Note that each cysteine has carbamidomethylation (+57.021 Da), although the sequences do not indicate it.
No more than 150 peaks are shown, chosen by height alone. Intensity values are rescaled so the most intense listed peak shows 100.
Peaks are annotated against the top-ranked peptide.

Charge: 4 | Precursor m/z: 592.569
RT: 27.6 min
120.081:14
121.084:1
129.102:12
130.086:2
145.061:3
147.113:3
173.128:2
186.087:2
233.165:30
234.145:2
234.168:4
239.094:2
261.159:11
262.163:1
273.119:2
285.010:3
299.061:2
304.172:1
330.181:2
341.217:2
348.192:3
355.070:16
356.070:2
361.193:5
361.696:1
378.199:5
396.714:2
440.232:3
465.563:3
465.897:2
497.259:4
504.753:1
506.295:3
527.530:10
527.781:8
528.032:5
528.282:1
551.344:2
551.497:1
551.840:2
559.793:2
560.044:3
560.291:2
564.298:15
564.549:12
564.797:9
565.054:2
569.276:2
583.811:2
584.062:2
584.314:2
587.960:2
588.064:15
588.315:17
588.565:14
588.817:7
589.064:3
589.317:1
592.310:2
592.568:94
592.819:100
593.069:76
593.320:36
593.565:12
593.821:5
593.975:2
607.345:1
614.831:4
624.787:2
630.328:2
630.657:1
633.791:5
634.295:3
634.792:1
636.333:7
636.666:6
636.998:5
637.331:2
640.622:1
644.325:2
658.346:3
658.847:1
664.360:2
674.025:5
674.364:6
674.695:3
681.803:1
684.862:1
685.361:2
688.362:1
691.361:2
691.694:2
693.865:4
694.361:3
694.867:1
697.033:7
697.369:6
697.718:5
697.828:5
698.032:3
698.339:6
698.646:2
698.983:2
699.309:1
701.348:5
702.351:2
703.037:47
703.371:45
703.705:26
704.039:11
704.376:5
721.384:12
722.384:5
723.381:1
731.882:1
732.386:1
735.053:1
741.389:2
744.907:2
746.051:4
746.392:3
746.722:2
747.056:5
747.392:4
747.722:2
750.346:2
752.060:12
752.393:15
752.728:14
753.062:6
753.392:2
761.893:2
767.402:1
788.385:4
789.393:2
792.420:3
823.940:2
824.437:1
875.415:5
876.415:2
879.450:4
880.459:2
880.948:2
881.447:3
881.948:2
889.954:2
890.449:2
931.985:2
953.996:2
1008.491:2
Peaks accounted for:
147.113  y1 +K
234.145  y2 +S
378.199  y4 +GS
506.295  y5 +K
607.345  y6 +T
304.172  y6++
664.360  y7 +G
721.384  y8 +G
361.193  y8++
792.420  y9 +A
396.714  y9++
879.450  y10 +S
440.232  y10++
1008.491  y11 +E
504.753  y11++
569.276  y12++ +E
633.791  y13++ +E
697.828  y14++ +K
465.563  y14+++
761.893  y15++ +K
889.954  y17++ +QQ
953.996  y18++ +K
636.333  y18+++
674.025  y19+++ +L
703.037  y20+++ +S
527.530  y20++++
752.060  y21+++ +F
564.298  y21++++
261.159  b2 +LF
348.192  b3 +S
551.344  b9++
744.907  b12++ +EEE
823.940  b14++ +SA
880.948  b16++ +GG
129.102  y1-H2O
130.086  y1-NH3
624.787  y13-H2O++
881.447  y17-NH3++
330.181  b3-H2O
233.165  a2
588.064  prec-H2O++++
588.315  prec-NH3++++
592.568  prec++++
145.061  GS internal
186.087  AGG internal
273.119  SAGG internal
120.081  imm F
121.084  imm F 13C
234.168  a2 13C
262.163  b2 13C
361.696  y8++ 13C
465.897  y14+++ 13C
527.781  y20++++ 13C
528.032  y20++++ 13C2
528.282  y20++++ 13C3
564.549  y21++++ 13C
564.797  y21++++ 13C2
588.565  prec-NH3++++ 13C
588.817  prec-NH3++++ 13C2
589.064  prec-NH3++++ 13C3
592.819  prec++++ 13C
593.069  prec++++ 13C2
593.320  prec++++ 13C3
634.295  y13++ 13C
634.792  y13++ 13C2
636.666  y18+++ 13C
636.998  y18+++ 13C2
637.331  y18+++ 13C3
674.364  y19+++ 13C
674.695  y19+++ 13C2
703.371  y20+++ 13C
703.705  y20+++ 13C2
704.039  y20+++ 13C3
722.384  y8 13C
752.393  y21+++ 13C
752.728  y21+++ 13C2
753.062  y21+++ 13C3
824.437  b14++ 13C
880.459  y10 13C
881.948  y17-NH3++ 13C
890.449  y17++ 13C
First choice: LFSLKQQKKEEESAGGTKGSSK (confidence 99%)
Molecular formula: C101H171N29O36; Calculated monoisotopic mass: 2366.2442 Da; Share of listed intensity explained: 81%; Bond coverage: 19 of 21; Protein's organism: Homo sapiens; Precursor neutral mass: 2366.247 Da; Stretches of unproven order: G19-S20

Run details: Organism of origin: Homo sapiens. The digesting enzyme was trypsin. The experiment used HCD for fragmentation.